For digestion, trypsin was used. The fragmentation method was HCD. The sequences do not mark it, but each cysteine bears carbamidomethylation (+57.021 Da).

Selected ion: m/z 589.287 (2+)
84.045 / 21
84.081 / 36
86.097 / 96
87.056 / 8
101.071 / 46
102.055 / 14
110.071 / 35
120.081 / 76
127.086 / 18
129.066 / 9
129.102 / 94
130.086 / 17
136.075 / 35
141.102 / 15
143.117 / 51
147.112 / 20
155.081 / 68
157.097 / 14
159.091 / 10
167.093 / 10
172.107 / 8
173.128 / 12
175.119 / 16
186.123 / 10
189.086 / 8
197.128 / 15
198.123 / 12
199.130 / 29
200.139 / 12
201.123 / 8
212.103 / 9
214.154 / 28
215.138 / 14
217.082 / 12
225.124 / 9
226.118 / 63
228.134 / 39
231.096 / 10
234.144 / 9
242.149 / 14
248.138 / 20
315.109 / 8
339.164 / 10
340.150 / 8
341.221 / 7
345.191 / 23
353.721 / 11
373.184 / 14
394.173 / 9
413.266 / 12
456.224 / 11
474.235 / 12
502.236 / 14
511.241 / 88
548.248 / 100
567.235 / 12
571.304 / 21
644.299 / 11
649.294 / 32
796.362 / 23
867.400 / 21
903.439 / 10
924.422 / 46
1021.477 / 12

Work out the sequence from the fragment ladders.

With a charge of 2+, the precursor at m/z 589.287 amounts to 1176.559 Da as a neutral molecule.

y ions in order from the C-terminus, measured from water plus a proton (19.018):
y1 147.112: +128.094 = K
y2 234.144: +87.032 = S
y3 394.173: +160.029 = C(+57.02)
y5 548.248: +154.075 = tentatively G + P, order unknown
y6 649.294: +101.046 = T
y7 796.362: +147.068 = F
y8 867.400: +71.038 = A
y9 924.422: +57.022 = G
y10 1021.477: +97.055 = P
Final y -> MH+: 156.09 = tentatively R, or G + V, order unknown

Result: (156.09 Da)PGAFT(154.075 Da)CSK, incomplete where a mass is shown.

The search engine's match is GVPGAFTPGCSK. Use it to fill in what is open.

156.09: GV, 156.090 by calculation
154.075: PG, 154.074 by calculation
Whole peptide: calculated 1176.560 Da, measured 1176.559.

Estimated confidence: 99%
Peak assignments: 548.248 = y5 | 129.102 = a2 | 511.241 = y10^2 | 120.081 = immonium F | 226.118 = PGA internal | 924.422 = y9 | 84.081 = immonium K-NH3 | 649.294 = y6 | 796.362 = y7 | 867.400 = y8 | 147.112 = y1 | 130.086 = y1-NH3 | 502.236 = y10-H2O^2 | 157.097 = b2 | 373.184 = PGAF internal | 474.235 = PGAFT internal | 1021.477 = y10 | 394.173 = y3 | 234.144 = y2 | 315.109 = PGC internal